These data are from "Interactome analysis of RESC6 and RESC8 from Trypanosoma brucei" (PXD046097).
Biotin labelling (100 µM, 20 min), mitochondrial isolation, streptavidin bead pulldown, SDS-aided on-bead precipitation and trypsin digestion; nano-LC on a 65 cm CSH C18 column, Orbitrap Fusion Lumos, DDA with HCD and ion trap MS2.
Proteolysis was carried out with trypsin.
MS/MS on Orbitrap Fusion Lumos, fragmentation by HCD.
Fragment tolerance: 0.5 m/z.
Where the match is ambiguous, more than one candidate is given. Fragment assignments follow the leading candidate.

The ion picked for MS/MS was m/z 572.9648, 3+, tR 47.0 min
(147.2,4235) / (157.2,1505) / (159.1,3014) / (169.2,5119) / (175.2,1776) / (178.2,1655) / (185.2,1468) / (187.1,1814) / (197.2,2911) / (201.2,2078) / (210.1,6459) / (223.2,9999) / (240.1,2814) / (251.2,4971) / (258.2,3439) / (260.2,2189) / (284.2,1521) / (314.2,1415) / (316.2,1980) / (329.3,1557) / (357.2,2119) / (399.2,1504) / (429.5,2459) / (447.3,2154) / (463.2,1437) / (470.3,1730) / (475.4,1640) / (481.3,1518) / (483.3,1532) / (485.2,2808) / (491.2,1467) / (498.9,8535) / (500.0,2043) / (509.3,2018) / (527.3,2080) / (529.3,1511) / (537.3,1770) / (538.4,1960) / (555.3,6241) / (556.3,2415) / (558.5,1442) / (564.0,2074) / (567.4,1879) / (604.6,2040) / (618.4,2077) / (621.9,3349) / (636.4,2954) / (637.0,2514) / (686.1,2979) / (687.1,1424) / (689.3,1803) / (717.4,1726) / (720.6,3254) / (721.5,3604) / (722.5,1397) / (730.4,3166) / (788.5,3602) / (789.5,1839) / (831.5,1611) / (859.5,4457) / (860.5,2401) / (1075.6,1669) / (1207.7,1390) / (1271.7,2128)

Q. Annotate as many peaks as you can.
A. 147.2 is y1 +K, 260.2 is y2 +L, 475.4 is y4 +QS, 721.5 is y6 +FV, 483.3 is y12^3+, 399.2 is b3 +RLE, 470.3 is b4 +A, 730.4 is b6 +ME, 859.5 is b7 +E, 498.9 is b8^2+ +H, 621.9 is b10^2+ +FV, 686.1 is b11^2+ +Q, 329.3 is y3-18, 720.6 is b12-18^2+, 722.5 is y6 isotope, 860.5 is b7 isotope

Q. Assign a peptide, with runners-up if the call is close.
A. RLEAMEEHFVQSLK
Reliability: confident, 99%
Not ruled out: none found

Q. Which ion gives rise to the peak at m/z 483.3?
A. The peak at m/z 483.3 belongs to y12^3+, i.e. the last 12 residues (EAMEEHFVQSLK), charge 3+.

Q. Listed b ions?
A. b3, b4, b6, b7, b8, b10 and b11.

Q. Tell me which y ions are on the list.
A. y1, y2, y4, y6 and y12.

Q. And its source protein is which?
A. KOW domain-containing protein (Tb03.30P12.320, Q57ZE0), residues 289 to 302.